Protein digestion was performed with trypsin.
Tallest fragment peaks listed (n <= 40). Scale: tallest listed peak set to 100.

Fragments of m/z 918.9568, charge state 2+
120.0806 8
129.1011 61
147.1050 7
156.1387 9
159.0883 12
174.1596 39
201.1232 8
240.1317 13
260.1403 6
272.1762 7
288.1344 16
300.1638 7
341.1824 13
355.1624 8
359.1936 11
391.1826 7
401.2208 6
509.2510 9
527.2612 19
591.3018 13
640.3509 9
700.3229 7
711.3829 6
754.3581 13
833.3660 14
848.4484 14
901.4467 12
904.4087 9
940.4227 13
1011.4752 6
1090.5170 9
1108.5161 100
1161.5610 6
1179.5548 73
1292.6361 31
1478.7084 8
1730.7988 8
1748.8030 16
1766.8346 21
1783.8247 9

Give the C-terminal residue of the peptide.
The residue is lysine (K).

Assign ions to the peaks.
y3 (391.1826), y5 (591.3018), y6 (754.3581), y8 (940.4227), y9 (1011.4752), y10 (1108.5161), y11 (1179.5548), y12 (1292.6361), y13 (1478.7084), b4 (359.1936), y1-H2O (129.1011), y10-H2O (1090.5170), y11-H2O (1161.5610), b3-H2O (240.1317), b4-H2O (341.1824), b5-H2O (527.2612), b6-H2O (640.3509), b7-H2O (711.3829), int(TV) (201.1232), int(TW-CO) (260.1403), int(TW) (288.1344), int(PAGE) (355.1624), int(TWI) (401.2208)

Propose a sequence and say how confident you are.
GTVTWIAPAGEYTVDEK
Estimated probability: 99%

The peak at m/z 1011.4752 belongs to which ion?
Peak m/z 1011.4752 -> y9: the last 9 residues (AGEYTVDEK), charge 1+.